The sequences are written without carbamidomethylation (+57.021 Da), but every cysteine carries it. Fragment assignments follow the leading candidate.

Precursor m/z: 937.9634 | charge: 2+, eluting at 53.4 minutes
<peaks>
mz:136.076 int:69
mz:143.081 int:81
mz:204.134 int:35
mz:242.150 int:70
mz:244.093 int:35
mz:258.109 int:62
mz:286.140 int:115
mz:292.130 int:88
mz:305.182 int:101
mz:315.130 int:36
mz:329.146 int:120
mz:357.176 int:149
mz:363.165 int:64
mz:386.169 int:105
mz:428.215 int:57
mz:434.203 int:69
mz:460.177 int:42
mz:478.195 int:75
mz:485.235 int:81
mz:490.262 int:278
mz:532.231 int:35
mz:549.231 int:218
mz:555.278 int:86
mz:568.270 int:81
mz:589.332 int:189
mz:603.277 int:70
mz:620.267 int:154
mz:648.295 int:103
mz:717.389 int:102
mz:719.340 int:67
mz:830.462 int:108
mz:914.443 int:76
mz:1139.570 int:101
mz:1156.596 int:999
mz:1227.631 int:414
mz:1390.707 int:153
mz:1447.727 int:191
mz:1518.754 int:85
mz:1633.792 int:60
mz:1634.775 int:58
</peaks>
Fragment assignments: 136.08 [imm(Y)], 143.08 [b2], 204.13 [y2], 242.15 [b3], 244.09 [DAG internal], 286.14 [AVD internal], 292.13 [AGY internal], 305.18 [y3], 357.18 [b4], 363.17 [AGYA internal], 428.22 [b5], 485.24 [b6], 490.26 [y5], 568.27 [PNDLQ internal], 589.33 [y6], 648.30 [b7], 717.39 [y7], 719.34 [b8], 1139.57 [y11-NH3], 1156.60 [y11], 1227.63 [y12], 1390.71 [y13], 1447.73 [y14], 1518.75 [y15], 1633.79 [y16]
Call: AAVDAGYAPNDLQVGQTGK (99%)
Molecular formula: C80H127N23O29; Calculated monoisotopic mass: 1873.9170 Da; Error: -2.5 ppm; Intensity explained: 74%; Bonds covered: 12 of 18; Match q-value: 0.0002; Precursor neutral mass: 1873.912 Da; Residues the ladder does not order: P9-L12, G15-Q16, G18-K19

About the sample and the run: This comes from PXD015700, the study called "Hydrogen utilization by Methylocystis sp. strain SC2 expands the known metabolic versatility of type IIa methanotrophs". Species sampled: Methylocystis hydrogenophila. Sample conditions: strain: SC2; material: cells. Protein digestion was performed with trypsin. Spectra were acquired on Q Exactive.